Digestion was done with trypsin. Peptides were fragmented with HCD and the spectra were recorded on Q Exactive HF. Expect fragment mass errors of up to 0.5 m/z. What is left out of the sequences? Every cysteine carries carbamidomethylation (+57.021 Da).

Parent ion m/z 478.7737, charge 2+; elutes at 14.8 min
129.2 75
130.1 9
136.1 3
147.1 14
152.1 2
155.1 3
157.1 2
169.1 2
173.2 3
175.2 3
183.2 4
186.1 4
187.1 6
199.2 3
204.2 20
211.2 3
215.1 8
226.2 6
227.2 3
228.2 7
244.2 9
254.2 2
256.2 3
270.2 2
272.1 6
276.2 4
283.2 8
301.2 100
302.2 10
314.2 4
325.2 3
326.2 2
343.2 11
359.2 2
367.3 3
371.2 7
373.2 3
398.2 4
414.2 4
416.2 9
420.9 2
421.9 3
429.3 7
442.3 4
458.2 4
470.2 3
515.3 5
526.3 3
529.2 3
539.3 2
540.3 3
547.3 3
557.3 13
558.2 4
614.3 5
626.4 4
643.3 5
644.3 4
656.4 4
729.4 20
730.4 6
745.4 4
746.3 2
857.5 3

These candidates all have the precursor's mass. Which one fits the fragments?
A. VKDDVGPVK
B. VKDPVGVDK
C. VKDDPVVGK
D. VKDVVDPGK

D
Matched b and y ion counts: 9 for A, 9 for B, 9 for C and 13 for D.

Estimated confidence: firm, 99%
Assignments:
147.1 y1 +K
204.2 y2 +G
301.2 y3 +P
416.2 y4 +D
515.3 y5 +V
614.3 y6 +V
729.4 y7 +D
857.5 y8 +K
228.2 b2 +VK
343.2 b3 +D
442.3 b4 +V
656.4 b6 +VD
129.2 y1-H2O
186.1 y2-H2O
187.1 y2-NH3
283.2 y3-H2O
398.2 y4-H2O
211.2 b2-NH3
325.2 b3-H2O
414.2 a4
730.4 y7 iso1